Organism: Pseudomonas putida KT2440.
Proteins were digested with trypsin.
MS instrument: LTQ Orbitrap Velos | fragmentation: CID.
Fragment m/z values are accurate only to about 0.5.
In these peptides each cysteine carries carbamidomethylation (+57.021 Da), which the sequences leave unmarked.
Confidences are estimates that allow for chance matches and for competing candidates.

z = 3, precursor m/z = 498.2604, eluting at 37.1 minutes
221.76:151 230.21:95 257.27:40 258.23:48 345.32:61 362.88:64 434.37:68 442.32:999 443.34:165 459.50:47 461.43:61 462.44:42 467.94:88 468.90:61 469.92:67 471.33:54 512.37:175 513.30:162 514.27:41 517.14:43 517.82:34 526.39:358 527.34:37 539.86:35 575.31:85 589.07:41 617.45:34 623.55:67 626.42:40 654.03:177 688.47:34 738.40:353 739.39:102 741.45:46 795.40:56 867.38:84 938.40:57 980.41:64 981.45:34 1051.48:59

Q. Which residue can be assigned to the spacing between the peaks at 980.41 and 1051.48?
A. Gap 71.07: alanine (A), residue mass 71.04.

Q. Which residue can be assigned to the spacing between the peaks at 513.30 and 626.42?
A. The gap is 113.12, which matches leucine or isoleucine (L/I), residue mass 113.08.

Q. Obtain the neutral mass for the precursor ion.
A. M = (m/z − 1.00728) × 3 = 1491.759 Da.

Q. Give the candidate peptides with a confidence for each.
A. ADEVHTVDIAPAVR, probability 0.99

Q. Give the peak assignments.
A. 442.32 [y4], 526.39 [b10(2+)], 654.03 [y12(2+)], 443.34 [y4 isotope], 513.30 [y5], 221.76 [y4(2+)], 867.38 [b8], 434.37 [b8(2+)], 980.41 [b9], 345.32 [y3], 1051.48 [b10], 471.33 [y9(2+)], 741.45 [y7], 514.27 [y5 isotope], 626.42 [y6], 539.86 [y10(2+)], 981.45 [b9 isotope]

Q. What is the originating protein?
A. NH(3)-dependent NAD(+) synthetase (nadE, Q88DF6), residues 107 to 120.

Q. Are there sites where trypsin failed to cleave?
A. Zero.